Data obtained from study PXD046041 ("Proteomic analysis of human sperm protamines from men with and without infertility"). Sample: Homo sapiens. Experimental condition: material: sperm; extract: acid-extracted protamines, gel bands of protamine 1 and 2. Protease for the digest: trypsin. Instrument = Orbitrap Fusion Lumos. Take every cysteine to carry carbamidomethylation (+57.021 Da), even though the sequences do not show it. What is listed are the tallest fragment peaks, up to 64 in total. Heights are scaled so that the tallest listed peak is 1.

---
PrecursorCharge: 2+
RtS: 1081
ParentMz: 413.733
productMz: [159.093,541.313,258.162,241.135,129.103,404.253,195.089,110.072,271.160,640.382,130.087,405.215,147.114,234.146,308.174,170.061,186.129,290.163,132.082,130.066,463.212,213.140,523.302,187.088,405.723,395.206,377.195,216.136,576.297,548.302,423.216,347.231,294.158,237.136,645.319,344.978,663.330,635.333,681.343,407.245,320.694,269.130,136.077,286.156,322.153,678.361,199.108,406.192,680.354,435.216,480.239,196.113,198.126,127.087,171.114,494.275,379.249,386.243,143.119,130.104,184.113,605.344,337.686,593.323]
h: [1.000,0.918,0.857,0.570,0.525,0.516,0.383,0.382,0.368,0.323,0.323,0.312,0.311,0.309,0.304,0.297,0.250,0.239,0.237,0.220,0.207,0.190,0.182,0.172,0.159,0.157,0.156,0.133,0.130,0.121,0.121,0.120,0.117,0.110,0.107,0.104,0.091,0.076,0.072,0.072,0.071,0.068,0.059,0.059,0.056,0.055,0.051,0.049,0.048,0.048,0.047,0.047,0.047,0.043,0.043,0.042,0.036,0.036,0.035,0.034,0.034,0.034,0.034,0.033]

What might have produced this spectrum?
* WVHGLSK | confident, 99%

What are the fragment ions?
110.072 [imm. H], 129.103 [y1-H2O+], 130.087 [y1-NH3+], 143.119 [int(GL-CO)], 147.114 [y1+], 159.093 [imm. W], 171.114 [int(GL)], 195.089 [int(HG)], 216.136 [y2-H2O+], 234.146 [y2+], 237.136 [int(VH)], 258.162 [a2+], 271.160 [y5++], 286.156 [b2+], 294.158 [int(VHG)], 308.174 [int(HGL)], 320.694 [y6++], 347.231 [y3+], 386.243 [y4-H2O+], 395.206 [int(HGLS)], 404.253 [y4+], 407.245 [int(VHGL)], 423.216 [b3+], 480.239 [b4+], 523.302 [y5-H2O+], 541.313 [y5+], 593.323 [b5+], 640.382 [y6+], 680.354 [b6+]

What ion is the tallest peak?
m/z 159.093 corresponds to imm. W, i.e. the immonium ion of tryptophan.